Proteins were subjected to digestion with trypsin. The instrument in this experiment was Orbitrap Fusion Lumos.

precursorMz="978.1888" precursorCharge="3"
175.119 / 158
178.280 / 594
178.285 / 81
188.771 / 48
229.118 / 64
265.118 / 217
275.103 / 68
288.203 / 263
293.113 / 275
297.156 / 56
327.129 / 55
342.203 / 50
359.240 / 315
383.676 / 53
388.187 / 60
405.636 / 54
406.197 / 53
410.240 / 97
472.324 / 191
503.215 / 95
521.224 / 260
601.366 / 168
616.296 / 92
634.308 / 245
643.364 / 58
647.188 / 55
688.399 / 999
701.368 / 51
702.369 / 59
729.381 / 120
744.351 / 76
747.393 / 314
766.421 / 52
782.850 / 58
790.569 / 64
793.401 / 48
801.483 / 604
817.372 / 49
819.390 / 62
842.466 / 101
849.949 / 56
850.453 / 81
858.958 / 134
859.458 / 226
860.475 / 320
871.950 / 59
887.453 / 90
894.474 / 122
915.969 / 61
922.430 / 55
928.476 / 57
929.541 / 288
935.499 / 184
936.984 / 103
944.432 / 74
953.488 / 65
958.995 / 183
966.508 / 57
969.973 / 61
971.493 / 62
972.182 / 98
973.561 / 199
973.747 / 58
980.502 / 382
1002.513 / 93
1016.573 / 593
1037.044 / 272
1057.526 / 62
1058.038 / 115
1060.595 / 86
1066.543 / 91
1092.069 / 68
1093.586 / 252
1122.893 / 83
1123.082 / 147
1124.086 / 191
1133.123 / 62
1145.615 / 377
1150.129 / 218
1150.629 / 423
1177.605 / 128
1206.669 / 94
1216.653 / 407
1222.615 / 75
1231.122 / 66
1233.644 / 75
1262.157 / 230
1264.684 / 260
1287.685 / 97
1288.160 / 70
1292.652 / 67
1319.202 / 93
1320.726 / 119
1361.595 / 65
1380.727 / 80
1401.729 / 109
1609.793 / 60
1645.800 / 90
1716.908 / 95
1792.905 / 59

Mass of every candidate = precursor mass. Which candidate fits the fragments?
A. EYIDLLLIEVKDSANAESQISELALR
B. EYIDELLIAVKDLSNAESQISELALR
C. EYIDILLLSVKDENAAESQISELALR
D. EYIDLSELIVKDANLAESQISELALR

Best fit: C

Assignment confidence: 99%
Fragment annotation:
175.119	y1
229.118	int. ID
265.118	a2
275.103	b2-H2O
288.203	y2
293.113	b2
342.203	int. IDI
359.240	y3
388.187	b3-H2O
406.197	b3
472.324	y4
503.215	b4-H2O
521.224	b4
601.366	y5
616.296	b5-H2O
634.308	b5
688.399	y6
701.368	y13^2+
729.381	b6-H2O
747.393	b6
766.421	b13^2+
801.483	y7
842.466	b7-H2O
849.949	b15-H2O^2+
850.453	b15-H2O^2+ isotope
858.958	b15^2+
859.458	b15^2+ isotope
860.475	b7
887.453	y16^2+
894.474	b16^2+
928.476	y17-NH3^2+
929.541	y8
936.984	y17^2+
958.995	b17^2+
971.493	y18-H2O^2+
972.182	prec-H2O^3+
973.561	b8
980.502	y18^2+
1002.513	b18^2+
1016.573	y9
1037.044	y19^2+
1060.595	b9
1066.543	b19^2+
1093.586	y20^2+
1123.082	b20^2+
1145.615	y10
1150.129	y21^2+
1150.629	y21^2+ isotope
1206.669	y22^2+
1216.653	y11
1222.615	b22-NH3^2+
1231.122	b22^2+
1287.685	y12
1320.726	y24^2+
1401.729	y13
1645.800	y15
1716.908	b15